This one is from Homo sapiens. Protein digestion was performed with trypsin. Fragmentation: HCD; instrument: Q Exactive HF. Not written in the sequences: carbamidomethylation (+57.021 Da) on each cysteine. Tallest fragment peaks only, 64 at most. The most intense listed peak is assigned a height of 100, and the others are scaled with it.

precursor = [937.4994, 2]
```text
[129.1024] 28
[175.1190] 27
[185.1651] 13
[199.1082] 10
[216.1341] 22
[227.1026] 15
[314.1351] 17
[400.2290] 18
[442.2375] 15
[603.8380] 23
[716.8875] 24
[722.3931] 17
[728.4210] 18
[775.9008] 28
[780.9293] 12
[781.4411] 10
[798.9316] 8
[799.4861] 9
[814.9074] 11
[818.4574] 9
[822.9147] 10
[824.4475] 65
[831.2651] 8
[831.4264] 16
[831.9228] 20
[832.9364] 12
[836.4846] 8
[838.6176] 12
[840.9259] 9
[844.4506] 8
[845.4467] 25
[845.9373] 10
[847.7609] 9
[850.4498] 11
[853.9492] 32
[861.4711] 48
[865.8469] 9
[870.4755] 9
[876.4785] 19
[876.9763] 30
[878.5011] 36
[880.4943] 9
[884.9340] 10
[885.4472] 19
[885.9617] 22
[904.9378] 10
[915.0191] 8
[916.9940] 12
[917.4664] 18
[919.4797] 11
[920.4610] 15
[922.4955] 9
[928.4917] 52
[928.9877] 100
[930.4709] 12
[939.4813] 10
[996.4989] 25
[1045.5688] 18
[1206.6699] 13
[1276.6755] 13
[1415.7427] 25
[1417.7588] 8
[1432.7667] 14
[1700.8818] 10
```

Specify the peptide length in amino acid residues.
A total of 16 residues.

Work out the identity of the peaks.
m/z 175.1190: y1
m/z 400.2290: y3
m/z 781.4411: y6
m/z 878.5011: y7
m/z 1206.6699: y10
m/z 603.8380: y10^2+
m/z 1432.7667: y12
m/z 716.8875: y12^2+
m/z 780.9293: y13^2+
m/z 824.4475: y14^2+
m/z 227.1026: b2
m/z 314.1351: b3
m/z 996.4989: b9
m/z 850.4498: b15^2+
m/z 861.4711: y7-NH3
m/z 1415.7427: y12-NH3
m/z 199.1082: a2
m/z 928.4917: precursor-H2O^2+
m/z 928.9877: precursor-NH3^2+
m/z 216.1341: int(SK)

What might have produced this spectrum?
1) PESKPESQIPPQRPQR - confident, 99%

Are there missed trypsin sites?
Zero.

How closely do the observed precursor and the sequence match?
Calculated m/z: 937.4976; error: +1.9 ppm.

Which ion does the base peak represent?
The m/z 928.9877 peak is precursor-NH3^2+, meaning the whole peptide after loss of ammonia.